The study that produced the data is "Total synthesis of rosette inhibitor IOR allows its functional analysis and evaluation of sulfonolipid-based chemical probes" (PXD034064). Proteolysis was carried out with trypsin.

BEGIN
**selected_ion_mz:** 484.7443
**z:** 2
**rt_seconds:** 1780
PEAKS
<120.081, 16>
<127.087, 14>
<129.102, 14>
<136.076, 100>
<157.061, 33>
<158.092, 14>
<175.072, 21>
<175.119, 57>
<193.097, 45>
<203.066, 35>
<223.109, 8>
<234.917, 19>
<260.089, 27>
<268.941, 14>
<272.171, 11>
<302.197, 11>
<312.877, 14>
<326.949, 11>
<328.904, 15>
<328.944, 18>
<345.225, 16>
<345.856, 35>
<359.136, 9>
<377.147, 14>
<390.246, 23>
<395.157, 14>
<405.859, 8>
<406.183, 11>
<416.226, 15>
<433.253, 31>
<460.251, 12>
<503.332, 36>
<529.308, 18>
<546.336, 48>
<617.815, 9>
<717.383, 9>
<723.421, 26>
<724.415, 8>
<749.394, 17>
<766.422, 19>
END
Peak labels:
136.076,immonium Y
158.092,y1-NH3
175.072,a2
175.119,y1
203.066,b2
260.089,b3
416.226,y3-NH3
433.253,y3
529.308,y4-NH3
546.336,y4
749.394,y6-NH3
766.422,y6
Leading candidate: SDGYLSK[+43.0058]R (fairly confident, 90%)
Modified residues: carbamylation on K7 | Molecular formula: C40H65N13O15 | Calculated monoisotopic mass: 967.4723 Da | Explained intensity: 46% | Bonds covered: 5 of 7 | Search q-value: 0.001 | Source protein: RNase III domain-containing protein (PTSG_04466, F2U8M9) | Protein's organism: Salpingoeca rosetta | Observed mass: 967.474 Da | Order not shown by the fragments: S1-D2, S6-K7